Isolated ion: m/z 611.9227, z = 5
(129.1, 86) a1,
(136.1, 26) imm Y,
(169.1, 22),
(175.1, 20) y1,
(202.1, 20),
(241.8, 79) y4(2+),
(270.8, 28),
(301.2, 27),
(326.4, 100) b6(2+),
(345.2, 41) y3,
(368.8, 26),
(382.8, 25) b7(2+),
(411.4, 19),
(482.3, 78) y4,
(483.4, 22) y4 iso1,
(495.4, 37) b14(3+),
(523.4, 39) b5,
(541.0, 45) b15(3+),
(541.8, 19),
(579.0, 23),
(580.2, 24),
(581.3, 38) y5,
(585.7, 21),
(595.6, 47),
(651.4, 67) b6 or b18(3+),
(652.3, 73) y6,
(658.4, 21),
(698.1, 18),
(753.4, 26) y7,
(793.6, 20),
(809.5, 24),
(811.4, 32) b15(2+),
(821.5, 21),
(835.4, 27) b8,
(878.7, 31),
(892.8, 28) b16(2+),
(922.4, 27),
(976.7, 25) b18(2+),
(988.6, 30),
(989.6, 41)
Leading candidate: RAHSAQIAKPIRPGHYPASS(ph)PTAVHAVR, likely, 65%; alternatively RAHSAQIAKPIRPGHYPAS(ph)SPTAVHAVR, unlikely, 15%; alternatively RAHSAQIAKPIRPGHY(ph)PASSPTAVHAVR, unlikely, 15%

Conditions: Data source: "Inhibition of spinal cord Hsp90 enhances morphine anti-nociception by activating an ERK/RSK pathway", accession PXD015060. Source organism: Mus musculus. Sample details: material: spinal cord lysate; extract: SDS-PAGE gel slice, in-gel trypsin digest. Recorded on Orbitrap Fusion Lumos. Expect fragment mass errors of up to 0.5 m/z.